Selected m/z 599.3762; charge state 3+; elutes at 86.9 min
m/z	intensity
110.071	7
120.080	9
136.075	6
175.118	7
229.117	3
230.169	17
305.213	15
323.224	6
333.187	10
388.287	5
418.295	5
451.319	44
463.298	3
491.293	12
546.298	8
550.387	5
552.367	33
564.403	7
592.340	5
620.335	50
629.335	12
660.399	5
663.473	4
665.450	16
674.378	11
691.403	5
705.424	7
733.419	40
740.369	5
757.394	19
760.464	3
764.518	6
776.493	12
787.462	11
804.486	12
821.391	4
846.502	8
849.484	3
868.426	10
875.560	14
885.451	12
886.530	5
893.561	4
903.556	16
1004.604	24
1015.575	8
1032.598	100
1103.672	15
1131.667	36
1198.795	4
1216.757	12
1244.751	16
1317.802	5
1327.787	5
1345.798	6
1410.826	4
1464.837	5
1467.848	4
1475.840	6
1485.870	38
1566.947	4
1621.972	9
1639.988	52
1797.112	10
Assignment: (+304.21)-RETLVEVLTK(+304.21)
P(correct): 99%
Calculated monoisotopic mass: 1795.1064 Da; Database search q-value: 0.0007; Taxon: Mus musculus; Neutral mass: 1795.107 Da; Order not fixed by the main ion series: R1-T3
Annotation: 451.319 -> y1, 552.367 -> y2, 665.450 -> y3, 764.518 -> y4, 893.561 -> y5, 691.403 -> b3, 804.486 -> b4, 903.556 -> b5, 1032.598 -> b6, 1131.667 -> b7, 1244.751 -> b8, 1345.798 -> b9, 1317.802 -> y9-H2O, 674.378 -> b3-NH3, 787.462 -> b4-NH3, 886.530 -> b5-NH3, 1015.575 -> b6-NH3, 1327.787 -> b9-H2O, 776.493 -> a4, 875.560 -> a5, 1004.604 -> a6, 1103.672 -> a7, 1216.757 -> a8, 229.117 -> int. VE, 305.213 -> intact tag

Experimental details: Sample from Mus musculus. Proteolysis: trypsin. Measured on Orbitrap Fusion Lumos.